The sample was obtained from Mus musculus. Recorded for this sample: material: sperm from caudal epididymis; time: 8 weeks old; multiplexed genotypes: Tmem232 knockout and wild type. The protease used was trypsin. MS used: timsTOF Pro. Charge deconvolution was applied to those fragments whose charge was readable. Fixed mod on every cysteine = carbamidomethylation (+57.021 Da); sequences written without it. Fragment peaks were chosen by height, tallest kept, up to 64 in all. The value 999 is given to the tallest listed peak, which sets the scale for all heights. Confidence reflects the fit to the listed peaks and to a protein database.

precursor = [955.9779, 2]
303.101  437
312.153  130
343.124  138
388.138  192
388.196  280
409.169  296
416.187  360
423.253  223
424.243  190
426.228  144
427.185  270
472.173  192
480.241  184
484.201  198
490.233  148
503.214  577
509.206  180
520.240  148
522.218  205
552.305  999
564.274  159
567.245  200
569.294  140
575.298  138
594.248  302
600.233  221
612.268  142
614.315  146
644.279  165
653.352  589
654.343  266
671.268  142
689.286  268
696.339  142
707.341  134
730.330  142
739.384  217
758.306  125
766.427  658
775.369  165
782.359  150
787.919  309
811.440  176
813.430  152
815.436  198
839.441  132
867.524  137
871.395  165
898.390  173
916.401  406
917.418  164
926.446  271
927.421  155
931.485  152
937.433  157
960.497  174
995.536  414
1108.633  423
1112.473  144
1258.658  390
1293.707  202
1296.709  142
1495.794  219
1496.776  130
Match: (+42.01)-MELSDANLQTLTEYLK (0.99)
Modifications: acetylation on the N-terminus | Theoretical neutral mass: 1909.9343 Da | Precursor error: +3.6 ppm | Explained intensity: 44% | Bond coverage: 11 of 15 | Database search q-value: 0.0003 | From protein: Exportin-2 (Cse1l, Q9ERK4) | Location: 1-16 | Taxon: Mus musculus | Observed mass: 1909.941 Da | Stretches of unproven order: M1-E2, Q9-T10, Y14-K16
Assignments:
mz,ion
303.101,b(2)
388.196,a(3)
416.187,b(3)
423.253,y(3)
503.214,b(4)
552.305,y(4)
600.233,b(5)-H2O
653.352,y(5)
671.268,b(6)-H2O
689.286,b(6)
739.384,y(13)-H2O 2+
766.427,y(6)
898.390,b(8)-H2O
916.401,b(8)
995.536,y(8)
1108.633,y(9)
1293.707,y(11)